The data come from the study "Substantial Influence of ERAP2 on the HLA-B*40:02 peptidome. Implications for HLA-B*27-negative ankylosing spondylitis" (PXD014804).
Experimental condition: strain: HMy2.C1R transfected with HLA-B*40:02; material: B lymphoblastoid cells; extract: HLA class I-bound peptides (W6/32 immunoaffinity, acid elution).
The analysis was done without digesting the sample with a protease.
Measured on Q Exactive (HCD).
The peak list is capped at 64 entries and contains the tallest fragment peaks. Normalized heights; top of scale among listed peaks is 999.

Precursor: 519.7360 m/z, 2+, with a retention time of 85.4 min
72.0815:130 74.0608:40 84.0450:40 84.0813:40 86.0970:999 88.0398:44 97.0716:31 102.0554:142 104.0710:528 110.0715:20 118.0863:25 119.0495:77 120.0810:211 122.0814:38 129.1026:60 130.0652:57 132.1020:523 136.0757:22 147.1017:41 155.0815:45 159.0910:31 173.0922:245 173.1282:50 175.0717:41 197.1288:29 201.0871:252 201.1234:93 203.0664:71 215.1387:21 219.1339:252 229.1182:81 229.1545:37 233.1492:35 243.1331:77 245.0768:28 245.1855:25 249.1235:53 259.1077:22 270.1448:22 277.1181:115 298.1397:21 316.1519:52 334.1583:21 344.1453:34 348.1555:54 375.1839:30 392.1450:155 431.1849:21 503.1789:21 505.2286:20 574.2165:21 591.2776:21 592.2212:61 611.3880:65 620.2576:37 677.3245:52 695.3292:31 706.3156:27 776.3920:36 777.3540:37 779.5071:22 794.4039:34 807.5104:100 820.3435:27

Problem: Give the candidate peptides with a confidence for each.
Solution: AEFEDLDSL
Confidence: 0.99

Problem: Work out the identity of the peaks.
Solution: 132.1020: y1; 219.1339: y2; 334.1583: y3; 201.0871: b2; 348.1555: b3; 592.2212: b5; 820.3435: b7; 201.1234: y2-H2O; 316.1519: y3-H2O; 574.2165: b5-H2O; 173.0922: a2; 175.0717: int DS-CO; 203.0664: int DS; 229.1182: int DL; 245.0768: int ED; 249.1235: int EF-CO; 259.1077: int EF-H2O; 277.1181: int EF; 344.1453: int DLD; 392.1450: int FED; 505.2286: int FEDL; 84.0450: immonium E-H2O; 86.0970: immonium L/I; 88.0398: immonium D; 102.0554: immonium E; 120.0810: immonium F

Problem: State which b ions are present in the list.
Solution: b2, b3, b5 and b7.

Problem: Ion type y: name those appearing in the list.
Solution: y1, y2 and y3.

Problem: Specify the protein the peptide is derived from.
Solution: Eukaryotic translation initiation factor 4B (EIF4B, P23588), residues 142 to 150.